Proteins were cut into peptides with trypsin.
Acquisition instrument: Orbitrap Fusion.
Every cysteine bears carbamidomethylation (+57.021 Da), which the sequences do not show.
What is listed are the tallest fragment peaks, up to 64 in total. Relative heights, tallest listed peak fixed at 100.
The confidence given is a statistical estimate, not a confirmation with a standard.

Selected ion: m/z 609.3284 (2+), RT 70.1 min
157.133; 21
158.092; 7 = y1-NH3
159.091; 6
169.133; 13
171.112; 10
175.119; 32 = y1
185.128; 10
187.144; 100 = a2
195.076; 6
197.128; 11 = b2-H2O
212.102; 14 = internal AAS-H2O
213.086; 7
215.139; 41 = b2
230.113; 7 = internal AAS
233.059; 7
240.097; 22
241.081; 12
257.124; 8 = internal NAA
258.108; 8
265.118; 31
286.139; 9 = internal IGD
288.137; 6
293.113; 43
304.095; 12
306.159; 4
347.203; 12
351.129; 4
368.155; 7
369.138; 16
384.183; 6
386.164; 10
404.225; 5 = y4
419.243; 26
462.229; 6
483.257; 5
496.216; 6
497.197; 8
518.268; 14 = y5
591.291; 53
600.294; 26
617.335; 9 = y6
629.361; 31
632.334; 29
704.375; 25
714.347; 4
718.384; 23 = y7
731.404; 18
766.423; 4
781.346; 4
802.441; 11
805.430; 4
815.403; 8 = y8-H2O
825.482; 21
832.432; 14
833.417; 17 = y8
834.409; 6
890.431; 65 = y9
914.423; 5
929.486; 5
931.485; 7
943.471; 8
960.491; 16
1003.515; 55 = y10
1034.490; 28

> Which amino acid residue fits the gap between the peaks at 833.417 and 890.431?
Taking the difference yields 57.014, in agreement with glycine (G), residue mass 57.021.

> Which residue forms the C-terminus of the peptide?
Arginine, written R.

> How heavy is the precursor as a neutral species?
1216.642 Da, i.e. (m/z − 1.00728) × 2.

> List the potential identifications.
TIIGDTVNAASR
Posterior probability: 99%
Likely interfering peptide: QEQQIGDLMR, charge 2, m/z 609.30; its peaks: b2 258.108, y2 306.159, b3 386.164, y3 419.243, y5 591.291, y6 704.375, y7 832.432, y8 960.491